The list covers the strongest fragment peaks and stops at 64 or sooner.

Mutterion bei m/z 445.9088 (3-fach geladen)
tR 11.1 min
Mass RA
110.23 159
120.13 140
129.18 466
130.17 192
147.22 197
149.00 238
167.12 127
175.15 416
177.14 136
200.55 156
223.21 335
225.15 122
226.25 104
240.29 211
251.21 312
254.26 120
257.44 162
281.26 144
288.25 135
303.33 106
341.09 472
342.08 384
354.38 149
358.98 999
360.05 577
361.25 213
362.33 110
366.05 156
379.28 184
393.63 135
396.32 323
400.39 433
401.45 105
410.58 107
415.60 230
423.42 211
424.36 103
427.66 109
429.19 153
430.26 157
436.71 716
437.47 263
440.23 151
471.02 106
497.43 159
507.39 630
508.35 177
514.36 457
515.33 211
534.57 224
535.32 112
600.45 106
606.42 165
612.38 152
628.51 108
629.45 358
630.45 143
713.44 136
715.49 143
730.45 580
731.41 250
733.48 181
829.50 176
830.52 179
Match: HLQQVTDNPKR (confident, 99%)
Modifications: none
Molecular formula: C56H94N20O18
Monoisotopic mass: 1334.7055 Da
Precursor error: -0.7 ppm
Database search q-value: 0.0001
From protein: Uncharacterized protein (A0A913YK56)
Taxon: Exaiptasia diaphana
Observed mass: 1334.705 Da
Peak identities:
| m/z | ion |
|---|---|
| 507.39 | b4+ |
| 730.45 | y6+ |
| 514.36 | y4+ |
| 400.39 | y3+ |
| 175.15 | y1+ |
| 629.45 | y5+ |
| 223.21 | a2+ |
| 251.21 | b2+ |
| 731.41 | y6+ isotope |
| 415.60 | y7++ |
| 515.33 | y4+ isotope |
| 379.28 | b3+ |
| 508.35 | b4+ isotope |
| 829.50 | y7+ |
| 606.42 | b5+ |
| 366.05 | y6++ |
| 612.38 | y5-NH3+ |
| 440.23 | p-H2O+++ |
| 354.38 | b6++ |
| 630.45 | y5+ isotope |
| 713.44 | y6-NH3+ |
| 254.26 | b4++ |
| 303.33 | y2+ |
| 401.45 | y3+ isotope |

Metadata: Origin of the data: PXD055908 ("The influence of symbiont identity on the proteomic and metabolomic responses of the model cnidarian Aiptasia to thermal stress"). The sample was obtained from Exaiptasia diaphana. The sample: material: host tissue fraction (symbionts removed). Digestion: trypsin. Acquired on Orbitrap Fusion Lumos with HCD. Expect fragment mass errors of up to 0.5 m/z.